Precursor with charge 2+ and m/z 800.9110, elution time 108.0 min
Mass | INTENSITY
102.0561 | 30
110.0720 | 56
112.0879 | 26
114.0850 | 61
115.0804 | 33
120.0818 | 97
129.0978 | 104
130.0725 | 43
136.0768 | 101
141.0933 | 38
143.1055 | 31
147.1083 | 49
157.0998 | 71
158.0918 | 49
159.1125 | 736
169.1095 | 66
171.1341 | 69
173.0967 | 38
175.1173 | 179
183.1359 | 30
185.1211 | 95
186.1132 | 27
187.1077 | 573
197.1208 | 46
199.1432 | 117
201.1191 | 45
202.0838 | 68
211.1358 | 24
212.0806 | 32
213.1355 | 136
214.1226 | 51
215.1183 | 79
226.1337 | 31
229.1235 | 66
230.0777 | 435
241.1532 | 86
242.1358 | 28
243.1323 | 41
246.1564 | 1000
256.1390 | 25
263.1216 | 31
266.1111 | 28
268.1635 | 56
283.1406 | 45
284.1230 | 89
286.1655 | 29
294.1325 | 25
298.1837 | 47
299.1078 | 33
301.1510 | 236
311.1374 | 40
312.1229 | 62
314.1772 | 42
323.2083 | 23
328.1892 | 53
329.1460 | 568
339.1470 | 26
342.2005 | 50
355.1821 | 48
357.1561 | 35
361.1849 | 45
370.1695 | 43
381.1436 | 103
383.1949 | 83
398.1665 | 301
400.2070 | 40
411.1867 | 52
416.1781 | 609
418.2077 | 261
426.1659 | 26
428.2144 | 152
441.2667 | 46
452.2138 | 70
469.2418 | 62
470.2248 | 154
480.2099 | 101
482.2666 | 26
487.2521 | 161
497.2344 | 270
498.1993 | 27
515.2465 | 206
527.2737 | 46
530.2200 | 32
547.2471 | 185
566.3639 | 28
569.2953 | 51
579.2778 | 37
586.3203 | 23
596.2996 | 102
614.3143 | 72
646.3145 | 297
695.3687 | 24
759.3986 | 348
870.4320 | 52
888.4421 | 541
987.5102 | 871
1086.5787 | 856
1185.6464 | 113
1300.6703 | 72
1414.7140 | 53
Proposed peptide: SVNDVVVEIVEGDAR (99%)
Mods: none
Formula: C67H113N19O26
Calculated monoisotopic mass: 1599.8104 Da
Matched intensity: 76%
Backbone bonds with an ion: 13 of 14
Precursor neutral mass: 1599.807 Da
Order taken from the database: S1-V2
Fragment ions:
175.1173  y(1)
246.1564  y(2)
361.1849  y(3)
418.2077  y(4)
547.2471  y(5)
646.3145  y(6)
759.3986  y(7)
888.4421  y(8)
987.5102  y(9)
1086.5787  y(10)
1185.6464  y(11)
1300.6703  y(12)
1414.7140  y(13)
187.1077  b(2)
301.1510  b(3)
416.1781  b(4)
515.2465  b(5)
614.3143  b(6)
158.0918  y(1)-NH3
530.2200  y(5)-NH3
870.4320  y(8)-H2O
283.1406  b(3)-H2O
284.1230  b(3)-NH3
398.1665  b(4)-H2O
497.2344  b(5)-H2O
596.2996  b(6)-H2O
695.3687  b(7)-H2O
159.1125  a(2)
487.2521  a(5)
586.3203  a(6)
199.1432  int. VV
202.0838  int. ND-CO
230.0777  int. ND
243.1323  int. EI
328.1892  int. VVE
329.1460  int. VND
342.2005  int. VEI
428.2144  int. VNDV
102.0561  immonium E
112.0879  immonium R-NH3

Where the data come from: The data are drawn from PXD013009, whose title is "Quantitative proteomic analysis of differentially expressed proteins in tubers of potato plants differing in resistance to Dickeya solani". The sample under study is from Solanum tuberosum. Experimental condition: material: tuber tissue. The peptides result from digestion with trypsin. Source instrument: Q Exactive.